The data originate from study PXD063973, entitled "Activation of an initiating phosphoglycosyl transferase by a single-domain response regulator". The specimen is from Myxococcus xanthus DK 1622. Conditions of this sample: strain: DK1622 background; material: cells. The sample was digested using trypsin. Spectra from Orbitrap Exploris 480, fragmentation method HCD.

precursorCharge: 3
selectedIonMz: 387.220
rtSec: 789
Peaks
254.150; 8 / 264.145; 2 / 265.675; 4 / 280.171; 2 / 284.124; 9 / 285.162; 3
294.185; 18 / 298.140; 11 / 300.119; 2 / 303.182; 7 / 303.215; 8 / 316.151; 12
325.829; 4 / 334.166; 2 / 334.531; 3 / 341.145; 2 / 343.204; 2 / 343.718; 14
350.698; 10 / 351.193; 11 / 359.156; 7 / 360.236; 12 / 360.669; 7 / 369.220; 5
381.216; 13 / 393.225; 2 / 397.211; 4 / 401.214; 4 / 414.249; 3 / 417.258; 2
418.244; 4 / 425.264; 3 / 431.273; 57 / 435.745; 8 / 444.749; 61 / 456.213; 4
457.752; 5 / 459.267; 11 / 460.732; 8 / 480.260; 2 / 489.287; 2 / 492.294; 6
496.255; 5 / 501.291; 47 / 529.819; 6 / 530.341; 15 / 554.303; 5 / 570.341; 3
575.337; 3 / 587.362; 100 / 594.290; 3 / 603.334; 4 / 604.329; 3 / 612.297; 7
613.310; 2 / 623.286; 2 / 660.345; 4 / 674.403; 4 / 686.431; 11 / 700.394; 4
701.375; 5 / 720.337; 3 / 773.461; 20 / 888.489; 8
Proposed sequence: GTLDSVGVAGRK
Posterior probability: 99%
Formula: C48H86N16O17
Calculated monoisotopic mass: 1158.6357 Da
Intensity explained: 72%
Bond coverage: 9 of 11
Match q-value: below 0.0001
Protein match: Small ribosomal subunit protein uS12 (rpsL, Q1D779)
Residues whose order the peaks leave open: G1-T2, R11-K12
Fragment annotation:
587.362,y6
444.749,y9 2+
431.273,y4
501.291,y10 2+
773.461,y8
294.185,y6 2+
530.341,y5
343.718,y7 2+
381.216,prec-H2O 3+
316.151,internal LDS
360.236,y3
298.140,internal LDS-H2O
686.431,y7
254.150,b3-H2O
303.215,y2
435.745,y9-H2O 2+
888.489,y9
359.156,internal DSVG
612.297,b7-H2O
265.675,y5 2+
456.213,b5-H2O
570.341,y6-NH3
414.249,y4-NH3
334.531,y10 3+